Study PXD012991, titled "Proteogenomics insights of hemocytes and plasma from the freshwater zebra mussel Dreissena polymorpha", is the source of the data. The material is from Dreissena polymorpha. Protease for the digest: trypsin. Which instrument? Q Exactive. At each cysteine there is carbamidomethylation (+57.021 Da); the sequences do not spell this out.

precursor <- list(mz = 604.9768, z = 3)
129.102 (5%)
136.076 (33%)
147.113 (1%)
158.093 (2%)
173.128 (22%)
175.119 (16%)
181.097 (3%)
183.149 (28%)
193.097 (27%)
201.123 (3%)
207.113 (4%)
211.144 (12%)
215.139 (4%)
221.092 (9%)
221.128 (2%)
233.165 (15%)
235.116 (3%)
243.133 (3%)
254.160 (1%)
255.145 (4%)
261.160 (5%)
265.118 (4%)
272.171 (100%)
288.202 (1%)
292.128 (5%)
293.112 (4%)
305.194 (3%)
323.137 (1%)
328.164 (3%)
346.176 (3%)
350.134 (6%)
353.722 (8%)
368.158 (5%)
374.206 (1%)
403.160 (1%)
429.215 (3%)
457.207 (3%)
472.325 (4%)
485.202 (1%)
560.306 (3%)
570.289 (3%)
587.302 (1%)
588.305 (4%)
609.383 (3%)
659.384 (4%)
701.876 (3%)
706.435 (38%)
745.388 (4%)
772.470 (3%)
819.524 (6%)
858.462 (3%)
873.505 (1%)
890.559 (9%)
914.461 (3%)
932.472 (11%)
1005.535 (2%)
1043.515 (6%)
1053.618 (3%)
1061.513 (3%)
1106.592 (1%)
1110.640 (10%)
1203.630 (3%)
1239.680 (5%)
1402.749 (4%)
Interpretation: GYFIEPTFLETKDPR, 0.99
Modifications: none; Calculated monoisotopic mass: 1811.9094 Da; Matched intensity: 50%; Backbone bonds with an ion: 9 of 14; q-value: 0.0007; From protein: Multifunctional fusion protein (DPMN_190685, A0A9D3Y1P5); Residues the ladder does not order: G1-Y2, I4-E5, E10-D13
Matched peaks: immonium Y (136.08), y1-NH3 (158.09), y1 (175.12), a2 (193.10), int(IE-CO) (215.14), b2 (221.09), int(FI-CO) (233.17), int(IE) (243.13), y2-H2O (254.16), y2-NH3 (255.15), int(FI) (261.16), y2 (272.17), int(PTF-H2O) (328.16), int(PTF) (346.18), b3 (368.16), int(PTFLE) (588.31), y6 (745.39), y7 (858.46), y8 (1005.54), y9 (1106.59), y10 (1203.63)